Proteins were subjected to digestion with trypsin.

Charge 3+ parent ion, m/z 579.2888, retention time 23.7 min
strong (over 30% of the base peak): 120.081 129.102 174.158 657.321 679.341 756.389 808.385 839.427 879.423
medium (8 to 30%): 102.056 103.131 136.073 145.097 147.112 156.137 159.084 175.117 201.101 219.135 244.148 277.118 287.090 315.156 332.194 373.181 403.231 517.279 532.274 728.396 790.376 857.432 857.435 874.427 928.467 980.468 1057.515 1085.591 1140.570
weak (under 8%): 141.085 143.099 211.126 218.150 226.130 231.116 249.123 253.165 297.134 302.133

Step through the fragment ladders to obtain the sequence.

The uncharged mass of the precursor at m/z 579.2888 (3+) is 1734.845 Da.

Here is the y series, read from the C-terminus and starting from water plus a proton (19.018):
y1 147.112: +128.094 = K
y2 218.150: +71.038 = A
y3 332.194: +114.044 = N
y4 403.231: +71.037 = A
y5 532.274: +129.043 = E
y6 679.341: +147.067 = F
y7 808.385: +129.044 = E
y8 879.423: +71.038 = A
y9 980.468: +101.045 = T
Subtracting the last y ion from MH+: 755.38 = an open gap

b ladder, read from the N-terminal end, beginning with a proton (1.007):
b(n) 657.321: +656.314 = an open gap
b(n) 756.389: +99.068 = V
b(n) 857.435: +101.046 = T
b(n) 928.467: +71.032 = A
b(n) 1057.515: +129.048 = E

So far the sequence reads <gap 656.314>VTAEFEANAK, with masses in place of the unread parts.

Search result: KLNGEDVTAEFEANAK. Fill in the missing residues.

656.314 Da is KLNGED, whose residues add up to 656.313.
Peptide mass: 1734.842 Da (calculated).

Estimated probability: 0.99
Fragment annotation: 102.056 is imm E | 120.081 is imm F | 129.102 is y1-H2O | 147.112 is y1 | 218.150 is y2 | 249.123 is int. EF-CO | 277.118 is int. EF | 302.133 is int. TAE | 332.194 is y3 | 403.231 is y4 | 532.274 is y5 | 657.321 is b6 | 679.341 is y6 | 728.396 is a7 | 756.389 is b7 | 790.376 is y7-H2O | 808.385 is y7 | 839.427 is b8-H2O | 857.435 is b8 | 879.423 is y8 | 928.467 is b9 | 980.468 is y9 | 1057.515 is b10